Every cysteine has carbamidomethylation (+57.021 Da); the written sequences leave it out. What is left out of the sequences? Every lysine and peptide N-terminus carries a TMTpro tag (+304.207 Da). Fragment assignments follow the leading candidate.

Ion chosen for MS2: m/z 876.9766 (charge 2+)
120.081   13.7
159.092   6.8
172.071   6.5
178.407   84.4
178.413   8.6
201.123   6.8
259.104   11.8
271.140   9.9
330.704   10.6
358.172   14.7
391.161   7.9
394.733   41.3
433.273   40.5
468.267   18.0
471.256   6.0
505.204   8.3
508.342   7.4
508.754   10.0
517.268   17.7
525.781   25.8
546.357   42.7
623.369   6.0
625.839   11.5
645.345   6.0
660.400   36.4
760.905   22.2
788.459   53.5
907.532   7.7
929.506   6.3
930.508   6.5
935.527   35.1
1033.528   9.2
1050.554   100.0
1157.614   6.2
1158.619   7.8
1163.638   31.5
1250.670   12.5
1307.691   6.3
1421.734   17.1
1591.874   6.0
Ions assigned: 433.273: b1; 546.357: b2; 660.400: b3; 788.459: b4; 935.527: b5; 1050.554: b6; 1163.638: b7; 1250.670: b8; 1307.691: b9; 1421.734: b10; 1033.528: b6-NH3; 907.532: a5; 172.071: internal GN; 201.123: internal LS; 259.104: internal SGN; 271.140: internal GNV; 358.172: internal SGNV; 391.161: internal QFD; 505.204: internal NQFD; 120.081: imm. F
Best candidate: QINQFDLSGNVIT
Estimated confidence: very strong, 99%
Not ruled out: none
Modifications: only the fixed ones; Chemical formula: C71[13C]7H126N18[15N]2O25; Calculated monoisotopic mass: 1751.9379 Da; Precursor error: +0.5 ppm; Share of listed intensity explained: 60%; Bond coverage: 10 of 12; Specificity: one end was not made by the enzyme; Order taken from the database: V11-T13

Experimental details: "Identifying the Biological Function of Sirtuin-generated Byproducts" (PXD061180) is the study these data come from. Organism(s): Homo sapiens. Experimental condition: strain: HCT116; material: cell lysate; extract: soluble fraction after 48-58 °C heat gradient; multiplexed treatments: water control, O-acetyl-ADP-ribose, ADP-ribose, nicotinamide, NAD, AMP (1 mM each). Proteolytic enzyme: trypsin. The peptide ions were fragmented by HCD; the mass spectrometer was Orbitrap Fusion Lumos.